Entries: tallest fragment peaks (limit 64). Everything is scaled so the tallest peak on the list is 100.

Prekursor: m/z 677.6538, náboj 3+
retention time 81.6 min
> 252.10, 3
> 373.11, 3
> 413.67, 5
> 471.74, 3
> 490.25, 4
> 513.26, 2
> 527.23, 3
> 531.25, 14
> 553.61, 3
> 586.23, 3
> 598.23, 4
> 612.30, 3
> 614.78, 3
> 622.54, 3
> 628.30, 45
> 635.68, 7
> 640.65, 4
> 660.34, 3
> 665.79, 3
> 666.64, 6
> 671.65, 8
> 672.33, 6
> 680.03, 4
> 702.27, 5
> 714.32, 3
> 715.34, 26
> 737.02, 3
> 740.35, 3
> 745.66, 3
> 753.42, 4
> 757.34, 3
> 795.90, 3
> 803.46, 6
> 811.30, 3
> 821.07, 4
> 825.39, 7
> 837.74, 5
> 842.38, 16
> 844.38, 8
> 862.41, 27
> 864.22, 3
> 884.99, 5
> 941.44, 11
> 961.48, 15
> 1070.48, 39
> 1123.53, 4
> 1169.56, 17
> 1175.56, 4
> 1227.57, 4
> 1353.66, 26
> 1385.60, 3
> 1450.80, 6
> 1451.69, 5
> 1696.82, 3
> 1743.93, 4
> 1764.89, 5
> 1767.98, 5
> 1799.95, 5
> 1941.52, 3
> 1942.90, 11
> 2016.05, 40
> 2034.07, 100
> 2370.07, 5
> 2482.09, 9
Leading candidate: GGLHFSDQVEVFSPPGSDR - 0.90
Modifications: none
Theoretical neutral mass: 2029.9494 Da
Error: -4.8 ppm
Matched intensity: 39%
Cleavages seen: 8 of 18
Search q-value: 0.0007
Species: Homo sapiens
Measured neutral mass: 2029.940 Da
Peptide ends: one end was not made by the enzyme
Matched peaks:
m/z 531.25: y5
m/z 628.30: y6
m/z 715.34: y7
m/z 862.41: y8
m/z 961.48: y9
m/z 714.32: b7
m/z 842.38: b8
m/z 941.44: b9
m/z 1070.48: b10
m/z 1169.56: b11
m/z 844.38: y8-H2O
m/z 825.39: y15-NH3²⁺
m/z 527.23: b10-NH3²⁺
m/z 671.65: parent-H2O³⁺

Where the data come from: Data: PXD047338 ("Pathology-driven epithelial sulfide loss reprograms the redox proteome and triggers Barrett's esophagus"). The sample was sourced from Homo sapiens. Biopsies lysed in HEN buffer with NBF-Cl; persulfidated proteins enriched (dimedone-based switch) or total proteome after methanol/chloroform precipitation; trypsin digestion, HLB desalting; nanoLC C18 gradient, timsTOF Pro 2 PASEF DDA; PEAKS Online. Sample conditions: material: esophageal biopsy. The peptides come from proteins digested with trypsin. The instrument used was timsTOF Pro 2.